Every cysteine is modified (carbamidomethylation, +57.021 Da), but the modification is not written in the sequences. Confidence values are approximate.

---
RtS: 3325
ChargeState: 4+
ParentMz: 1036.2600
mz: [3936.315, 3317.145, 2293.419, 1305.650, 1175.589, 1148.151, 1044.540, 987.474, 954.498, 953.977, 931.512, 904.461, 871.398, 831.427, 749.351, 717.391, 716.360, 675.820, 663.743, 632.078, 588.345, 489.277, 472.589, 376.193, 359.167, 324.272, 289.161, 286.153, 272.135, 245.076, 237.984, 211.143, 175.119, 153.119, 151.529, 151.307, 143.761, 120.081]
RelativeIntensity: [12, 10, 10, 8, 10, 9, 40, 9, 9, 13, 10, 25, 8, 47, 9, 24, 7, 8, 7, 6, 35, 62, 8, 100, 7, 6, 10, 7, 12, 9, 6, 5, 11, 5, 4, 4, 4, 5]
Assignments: y(1) 175.12, y(2) 289.16, y(3) 376.19, y(4) 489.28, y(5) 588.35, y(6) 717.39, y(7) 831.43, y(9) 1044.54, y(10) 1175.59, b(13)++ 675.82, b(14)++ 749.35, y(2)-NH3 272.14, y(3)-NH3 359.17, PL internal 211.14, DE internal 245.08, VW internal 286.15, F immonium 120.08
ID: AADEVAEGKLNDHFPLVVWQTGSGTQTNMNVNEVISNR isolated at M+1
Assignment confidence: fair, 70%
Other possibilities: AADEVAEGKLN[Deamidated]DHFPLVVWQTGSGTQTNMNVNEVISNR, speculative, 15%; other, speculative, 15%
Deamidation and a 13C precursor both add about 1 Da.
Protein match: Fumarate hydratase, mitochondrial (FH, P07954); Position in protein: 123-160; Precursor neutral mass: 4141.011 Da (M+1 peak)

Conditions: Sample source (organism): Homo sapiens. Enzyme used for proteolysis: trypsin. These are HCD spectra.